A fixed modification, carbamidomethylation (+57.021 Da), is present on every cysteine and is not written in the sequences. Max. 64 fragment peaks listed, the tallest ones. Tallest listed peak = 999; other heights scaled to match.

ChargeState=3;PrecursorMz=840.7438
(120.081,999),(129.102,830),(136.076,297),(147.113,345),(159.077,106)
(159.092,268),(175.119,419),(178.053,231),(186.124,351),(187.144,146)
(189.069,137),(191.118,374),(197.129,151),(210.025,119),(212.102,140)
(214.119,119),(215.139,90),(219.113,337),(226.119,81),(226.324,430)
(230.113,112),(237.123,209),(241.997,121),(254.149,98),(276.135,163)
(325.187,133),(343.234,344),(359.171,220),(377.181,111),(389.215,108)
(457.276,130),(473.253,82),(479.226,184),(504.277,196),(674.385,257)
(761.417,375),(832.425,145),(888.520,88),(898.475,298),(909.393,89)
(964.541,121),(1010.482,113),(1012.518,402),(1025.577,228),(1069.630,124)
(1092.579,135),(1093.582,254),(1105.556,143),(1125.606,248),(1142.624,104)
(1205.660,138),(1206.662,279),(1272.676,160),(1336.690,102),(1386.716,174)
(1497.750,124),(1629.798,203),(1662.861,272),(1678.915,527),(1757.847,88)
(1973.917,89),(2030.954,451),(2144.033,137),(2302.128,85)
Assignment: FAGTLGSEQDQNFLNHSGISLER
Estimated probability: 99%
Mods: none | Error: +2.2 ppm | Backbone bonds with an ion: 16 of 22 | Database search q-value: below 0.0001 | Taxon: Rattus norvegicus
Identified fragments: imm. F 120.081; internal-GT 159.077; y1 175.119; internal-TL-CO 187.144; a2 191.118; internal-TL-H2O 197.129; internal-AGT-H2O 212.102; internal-TL 215.139; b2 219.113; internal-AGT 230.113; b3 276.135; b4-H2O 359.171; b4 377.181; y4 504.277; y6 674.385; y7 761.417; y8 898.475; y9 1012.518; y10 1125.606; y11 1272.676; y12 1386.716; y13-NH3 1497.750; y14 1629.798; y15 1757.847; y17 1973.917; y18 2030.954; y19 2144.033; y21 2302.128
Looks chimeric with: MGVGKLEMYVLNPVK, 2+, precursor 839.46. Ions: y1 147.113; b2 189.069; y3 343.234; y4 457.276; b5 473.253; y9 1092.579; y10 1205.660

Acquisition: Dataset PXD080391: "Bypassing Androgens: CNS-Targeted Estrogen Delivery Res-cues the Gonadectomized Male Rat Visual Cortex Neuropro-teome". Sample: Rattus norvegicus. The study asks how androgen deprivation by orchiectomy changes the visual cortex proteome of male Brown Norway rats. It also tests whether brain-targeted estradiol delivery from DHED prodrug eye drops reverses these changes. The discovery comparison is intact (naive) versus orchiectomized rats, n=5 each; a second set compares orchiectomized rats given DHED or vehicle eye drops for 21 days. Sample details: strain: Brown Norway; material: visual cortex; treatment: orchiectomy. The digesting enzyme was trypsin. Instrument used: Orbitrap Exploris 480.